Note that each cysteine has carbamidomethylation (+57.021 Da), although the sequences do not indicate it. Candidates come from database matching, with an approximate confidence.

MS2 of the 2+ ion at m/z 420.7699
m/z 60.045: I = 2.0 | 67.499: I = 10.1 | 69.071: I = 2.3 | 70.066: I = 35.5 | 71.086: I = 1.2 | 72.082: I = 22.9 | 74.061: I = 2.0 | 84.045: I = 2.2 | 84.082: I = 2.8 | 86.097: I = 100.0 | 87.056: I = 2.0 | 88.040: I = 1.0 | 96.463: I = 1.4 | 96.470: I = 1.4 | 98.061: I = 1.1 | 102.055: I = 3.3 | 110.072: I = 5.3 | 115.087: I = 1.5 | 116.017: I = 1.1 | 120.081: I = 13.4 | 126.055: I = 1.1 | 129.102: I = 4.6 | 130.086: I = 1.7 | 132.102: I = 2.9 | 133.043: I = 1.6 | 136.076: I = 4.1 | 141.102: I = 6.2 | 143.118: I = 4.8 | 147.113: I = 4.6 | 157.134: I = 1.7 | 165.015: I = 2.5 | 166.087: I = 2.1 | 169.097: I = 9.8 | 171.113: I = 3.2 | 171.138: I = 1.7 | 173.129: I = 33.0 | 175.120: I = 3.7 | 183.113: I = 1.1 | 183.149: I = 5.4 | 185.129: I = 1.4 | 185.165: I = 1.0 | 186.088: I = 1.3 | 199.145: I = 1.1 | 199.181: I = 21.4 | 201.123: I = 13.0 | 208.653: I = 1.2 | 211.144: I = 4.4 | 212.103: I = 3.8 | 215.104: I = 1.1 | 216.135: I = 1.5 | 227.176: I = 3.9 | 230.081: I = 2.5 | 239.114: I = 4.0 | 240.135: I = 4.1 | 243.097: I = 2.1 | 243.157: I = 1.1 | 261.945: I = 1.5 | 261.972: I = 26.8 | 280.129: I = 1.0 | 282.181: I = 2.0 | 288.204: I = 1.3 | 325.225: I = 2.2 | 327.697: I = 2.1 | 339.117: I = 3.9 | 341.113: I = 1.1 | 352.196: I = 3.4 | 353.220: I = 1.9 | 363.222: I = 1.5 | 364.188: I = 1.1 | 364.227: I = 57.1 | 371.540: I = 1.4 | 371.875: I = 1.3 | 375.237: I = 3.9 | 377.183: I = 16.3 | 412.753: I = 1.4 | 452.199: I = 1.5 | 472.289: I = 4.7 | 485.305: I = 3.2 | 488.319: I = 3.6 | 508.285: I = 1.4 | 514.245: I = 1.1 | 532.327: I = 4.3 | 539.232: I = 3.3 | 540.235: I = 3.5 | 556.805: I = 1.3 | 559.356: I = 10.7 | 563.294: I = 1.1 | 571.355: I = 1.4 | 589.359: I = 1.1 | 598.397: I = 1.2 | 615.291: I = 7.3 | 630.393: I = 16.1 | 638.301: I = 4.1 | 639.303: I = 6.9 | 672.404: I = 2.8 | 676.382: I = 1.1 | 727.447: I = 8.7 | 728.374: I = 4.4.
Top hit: LPAALLSR (confidence 98%)
PTMs: none | Elemental formula: C38H69N11O10 | Precursor neutral mass: 839.525 Da
Annotation: y1 = 175.12 | y3 = 375.24 | y4 = 488.32 | y5 = 559.36 | y6 = 630.39 | y7 = 727.45 | y7(2+) = 364.23 | b2 = 211.14 | b3 = 282.18 | b4 = 353.22 | a2 = 183.15 | a4 = 325.23 | int(PA-CO) = 141.10 | int(AL-CO) = 157.13 | int(PA) = 169.10 | int(LS-CO) = 173.13 | int(LS-H2O) = 183.11 | int(AL) = 185.13 | int(LL-CO) = 199.18 | int(LS) = 201.12 | int(LL) = 227.18 | int(PAA) = 240.14 | imm(S) = 60.05 | imm(P) = 70.07 | imm(L/I) = 86.10

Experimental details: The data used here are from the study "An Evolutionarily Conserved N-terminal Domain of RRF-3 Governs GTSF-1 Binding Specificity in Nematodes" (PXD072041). Organisms in this study: Caenorhabditis briggsae and Pristionchus pacificus. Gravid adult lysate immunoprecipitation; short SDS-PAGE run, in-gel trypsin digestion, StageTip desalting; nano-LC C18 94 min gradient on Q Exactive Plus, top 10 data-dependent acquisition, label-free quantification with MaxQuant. Sample details: material: whole animals (gravid adults); genotype: wild type; treatment: IgG control (rabbit IgG); time: adult; extract: immunoprecipitation. Enzyme: trypsin. Peptides were fragmented with HCD and the spectra were recorded on Q Exactive Plus.